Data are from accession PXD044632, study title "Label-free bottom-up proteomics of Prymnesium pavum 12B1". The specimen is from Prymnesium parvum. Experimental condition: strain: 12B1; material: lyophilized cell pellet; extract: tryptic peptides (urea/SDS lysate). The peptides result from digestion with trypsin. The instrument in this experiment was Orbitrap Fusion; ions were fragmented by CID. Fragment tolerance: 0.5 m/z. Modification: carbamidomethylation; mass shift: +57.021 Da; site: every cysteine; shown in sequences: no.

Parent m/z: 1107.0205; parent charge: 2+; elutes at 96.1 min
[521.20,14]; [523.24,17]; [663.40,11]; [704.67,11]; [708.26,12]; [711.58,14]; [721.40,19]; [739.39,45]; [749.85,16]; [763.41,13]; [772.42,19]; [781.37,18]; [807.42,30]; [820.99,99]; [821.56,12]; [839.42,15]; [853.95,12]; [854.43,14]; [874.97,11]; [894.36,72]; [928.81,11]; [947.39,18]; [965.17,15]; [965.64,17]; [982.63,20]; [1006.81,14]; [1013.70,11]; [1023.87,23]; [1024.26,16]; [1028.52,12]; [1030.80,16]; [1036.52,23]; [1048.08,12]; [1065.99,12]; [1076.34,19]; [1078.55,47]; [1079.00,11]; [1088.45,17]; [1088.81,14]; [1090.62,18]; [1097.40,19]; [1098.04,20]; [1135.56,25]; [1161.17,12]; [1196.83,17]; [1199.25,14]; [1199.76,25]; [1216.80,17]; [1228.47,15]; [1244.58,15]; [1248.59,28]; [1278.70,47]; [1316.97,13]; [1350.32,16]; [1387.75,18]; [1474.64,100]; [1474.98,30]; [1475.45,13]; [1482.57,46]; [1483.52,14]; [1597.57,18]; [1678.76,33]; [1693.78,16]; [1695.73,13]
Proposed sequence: FLM(+15.99)DSEPVSILASGSCQIDK (confidence 90%)
Modifications: oxidation on M3; Theoretical neutral mass: 2212.0392 Da; Error: -5.7 ppm; Share of listed intensity explained: 35%; From protein: Inositol 2-dehydrogenase (AB1Y20_004409, A0AB34IW94); Protein positions: 250-269
Peaks accounted for: 1474.64 (y14); 894.36 (y8); 1278.70 (y12); 1078.55 (y10); 739.39 (b6); 807.42 (y7); 1248.59 (b11); 1135.56 (b10); 1098.04 (p-H2O++); 721.40 (b6-H2O); 947.39 (y9-H2O); 965.64 (y9); 523.24 (b4); 663.40 (y5)